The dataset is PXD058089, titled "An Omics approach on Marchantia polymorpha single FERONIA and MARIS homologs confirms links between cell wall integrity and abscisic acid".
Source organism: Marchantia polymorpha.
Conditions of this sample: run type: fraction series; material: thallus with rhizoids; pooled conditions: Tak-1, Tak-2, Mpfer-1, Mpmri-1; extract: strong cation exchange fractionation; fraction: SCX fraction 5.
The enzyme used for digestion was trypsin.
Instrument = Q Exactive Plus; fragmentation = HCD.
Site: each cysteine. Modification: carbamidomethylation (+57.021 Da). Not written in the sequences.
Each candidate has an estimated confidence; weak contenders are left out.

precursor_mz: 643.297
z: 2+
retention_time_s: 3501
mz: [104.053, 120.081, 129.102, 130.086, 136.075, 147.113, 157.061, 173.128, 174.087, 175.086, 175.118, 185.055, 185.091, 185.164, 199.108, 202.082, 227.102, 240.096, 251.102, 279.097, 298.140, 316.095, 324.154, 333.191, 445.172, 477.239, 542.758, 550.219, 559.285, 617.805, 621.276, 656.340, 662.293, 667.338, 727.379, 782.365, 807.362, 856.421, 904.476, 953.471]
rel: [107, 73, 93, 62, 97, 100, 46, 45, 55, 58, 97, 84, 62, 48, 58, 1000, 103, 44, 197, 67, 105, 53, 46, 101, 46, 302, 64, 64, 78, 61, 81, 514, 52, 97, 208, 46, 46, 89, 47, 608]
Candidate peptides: {"SNMPEAPPEWK": "99%"}
PTMs: none
Formula: C57H84N14O18S
Calculated mass: 1284.5809 Da
Share of listed intensity explained: 74%
Bonds covered: 8 of 10
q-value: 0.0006
Observed mass: 1284.579 Da
Order not fixed by the main ion series: S1-N2, P8-E9
Ions assigned: {"147.113": "y1", "333.191": "y2", "559.285": "y4", "656.340": "y5", "727.379": "y6", "856.421": "y7", "953.471": "y8", "477.239": "y8²⁺", "542.758": "y9²⁺", "202.082": "b2", "129.102": "y1-H2O", "130.086": "y1-NH3", "185.055": "b2-NH3", "316.095": "b3-NH3", "174.087": "a2", "199.108": "PE-CO internal", "227.102": "PE internal", "298.140": "PEA internal", "324.154": "PPE internal", "104.053": "Imm-M"}